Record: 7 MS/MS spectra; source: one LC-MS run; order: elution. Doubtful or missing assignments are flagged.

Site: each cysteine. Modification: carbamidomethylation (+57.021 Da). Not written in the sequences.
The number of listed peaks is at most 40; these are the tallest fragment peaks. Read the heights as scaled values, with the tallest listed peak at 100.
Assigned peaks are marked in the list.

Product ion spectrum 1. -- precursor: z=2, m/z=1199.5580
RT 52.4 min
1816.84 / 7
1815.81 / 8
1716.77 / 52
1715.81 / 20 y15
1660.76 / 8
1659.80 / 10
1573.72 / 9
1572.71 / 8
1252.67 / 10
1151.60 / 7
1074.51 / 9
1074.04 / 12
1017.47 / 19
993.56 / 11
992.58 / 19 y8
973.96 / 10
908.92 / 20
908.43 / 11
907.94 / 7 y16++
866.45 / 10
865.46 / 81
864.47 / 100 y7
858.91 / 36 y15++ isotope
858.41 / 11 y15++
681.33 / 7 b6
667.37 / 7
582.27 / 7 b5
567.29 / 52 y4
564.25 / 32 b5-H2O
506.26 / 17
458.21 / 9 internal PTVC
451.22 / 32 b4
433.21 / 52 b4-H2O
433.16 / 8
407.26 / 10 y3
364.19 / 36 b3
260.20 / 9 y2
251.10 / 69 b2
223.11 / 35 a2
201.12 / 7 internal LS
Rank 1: SYLSMVGSCCTSAKPTVCFLK at M+2 (confidence 99%)
Intensity explained: 62%

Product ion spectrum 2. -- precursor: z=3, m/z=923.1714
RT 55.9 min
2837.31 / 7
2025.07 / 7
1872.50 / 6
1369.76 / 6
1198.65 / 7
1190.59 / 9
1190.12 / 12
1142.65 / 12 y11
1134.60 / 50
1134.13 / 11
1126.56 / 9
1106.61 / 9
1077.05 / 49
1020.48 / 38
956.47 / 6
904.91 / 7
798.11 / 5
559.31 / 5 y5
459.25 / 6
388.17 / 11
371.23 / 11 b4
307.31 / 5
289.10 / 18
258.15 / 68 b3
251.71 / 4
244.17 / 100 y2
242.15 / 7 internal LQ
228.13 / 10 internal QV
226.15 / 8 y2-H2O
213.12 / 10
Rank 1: TGVLQGGPESEVEIVKGSQVLVTVDPK at M+2 (confidence 55%)

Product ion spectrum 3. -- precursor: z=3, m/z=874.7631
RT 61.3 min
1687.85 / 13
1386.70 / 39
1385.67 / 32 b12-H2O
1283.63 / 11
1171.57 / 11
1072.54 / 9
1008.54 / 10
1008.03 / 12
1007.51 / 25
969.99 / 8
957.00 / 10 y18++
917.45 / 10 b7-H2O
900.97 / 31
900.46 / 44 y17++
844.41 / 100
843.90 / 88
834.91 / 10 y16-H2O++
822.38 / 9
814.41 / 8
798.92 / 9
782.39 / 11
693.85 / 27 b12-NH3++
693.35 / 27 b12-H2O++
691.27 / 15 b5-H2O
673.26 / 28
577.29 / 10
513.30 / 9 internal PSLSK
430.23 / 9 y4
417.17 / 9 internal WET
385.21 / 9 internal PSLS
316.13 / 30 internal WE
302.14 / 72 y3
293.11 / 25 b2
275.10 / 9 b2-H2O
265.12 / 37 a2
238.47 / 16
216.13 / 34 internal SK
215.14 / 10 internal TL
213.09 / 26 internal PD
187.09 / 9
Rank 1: EYWETLLPASGRPFCPSLSKPDA at M+1 (confidence 90%)
Intensity explained: 50%

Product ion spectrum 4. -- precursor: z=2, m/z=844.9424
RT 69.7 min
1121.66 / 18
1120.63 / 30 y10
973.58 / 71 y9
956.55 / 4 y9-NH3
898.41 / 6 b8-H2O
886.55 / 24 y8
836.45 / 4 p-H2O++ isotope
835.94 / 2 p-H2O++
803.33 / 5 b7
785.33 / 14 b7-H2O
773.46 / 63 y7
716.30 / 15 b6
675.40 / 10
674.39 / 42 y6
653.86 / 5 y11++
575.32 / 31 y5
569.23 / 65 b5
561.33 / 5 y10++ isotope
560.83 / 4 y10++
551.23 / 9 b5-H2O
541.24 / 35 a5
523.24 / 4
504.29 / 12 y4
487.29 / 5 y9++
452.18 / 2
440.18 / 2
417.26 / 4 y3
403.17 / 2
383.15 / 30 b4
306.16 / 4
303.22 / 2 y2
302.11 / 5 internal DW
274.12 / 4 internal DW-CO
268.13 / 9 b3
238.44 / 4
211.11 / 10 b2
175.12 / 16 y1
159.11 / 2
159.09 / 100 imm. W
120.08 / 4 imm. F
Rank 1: LN(-17.03)GDWFSIVVASNKR (confidence 75%)

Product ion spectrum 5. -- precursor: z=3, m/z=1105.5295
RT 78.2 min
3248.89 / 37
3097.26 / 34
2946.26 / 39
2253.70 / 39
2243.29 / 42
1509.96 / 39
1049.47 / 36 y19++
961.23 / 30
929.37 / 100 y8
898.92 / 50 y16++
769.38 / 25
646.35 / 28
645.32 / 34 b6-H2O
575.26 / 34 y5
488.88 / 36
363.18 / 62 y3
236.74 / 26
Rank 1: VLSFDTLVDNISVDPVTGDLWVGCHPN(+0.98)GMR (confidence 60%)

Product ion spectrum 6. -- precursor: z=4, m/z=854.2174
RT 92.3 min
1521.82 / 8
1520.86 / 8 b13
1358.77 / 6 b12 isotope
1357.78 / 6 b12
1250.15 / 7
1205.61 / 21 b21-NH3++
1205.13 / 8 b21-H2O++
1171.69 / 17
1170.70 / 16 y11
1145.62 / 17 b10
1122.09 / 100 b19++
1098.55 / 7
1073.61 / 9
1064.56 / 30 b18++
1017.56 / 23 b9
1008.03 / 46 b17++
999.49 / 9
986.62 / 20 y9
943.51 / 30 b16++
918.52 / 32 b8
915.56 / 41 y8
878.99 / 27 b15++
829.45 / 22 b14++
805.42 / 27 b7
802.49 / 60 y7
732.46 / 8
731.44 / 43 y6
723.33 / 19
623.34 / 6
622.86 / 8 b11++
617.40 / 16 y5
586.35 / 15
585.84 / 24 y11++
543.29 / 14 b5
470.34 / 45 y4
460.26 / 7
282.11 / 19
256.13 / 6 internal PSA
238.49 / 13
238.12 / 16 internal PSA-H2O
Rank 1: LSRADVYLVQVLYHVEELDPSALANFPLLK at M+1 (confidence 99%)
Intensity explained: 83%

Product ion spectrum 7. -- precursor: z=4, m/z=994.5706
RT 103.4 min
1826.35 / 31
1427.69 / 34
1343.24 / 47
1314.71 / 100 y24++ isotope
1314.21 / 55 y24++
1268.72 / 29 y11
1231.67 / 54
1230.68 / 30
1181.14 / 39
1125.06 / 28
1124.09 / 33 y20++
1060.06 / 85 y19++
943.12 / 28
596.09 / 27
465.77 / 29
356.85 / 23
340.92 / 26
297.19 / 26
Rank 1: MVPVLLSLPLLLGPAVLQETGSYSLIFLYTGLSRPSK at M+2 (confidence 60%)

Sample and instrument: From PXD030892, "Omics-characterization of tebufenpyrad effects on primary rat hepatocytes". Source organism: Rattus norvegicus. Cells lysed in IP lysis buffer; media proteins acetone-precipitated; urea denaturation, TCEP reduction, iodoacetamide alkylation, trypsin digestion, C18 tip desalting; LC-MS/MS on Q Exactive. Recorded for this sample: treatment: vehicle (DMSO); dose: 0 µM (1% DMSO); time: 24 h. The protease used was trypsin. Recorded on Q Exactive.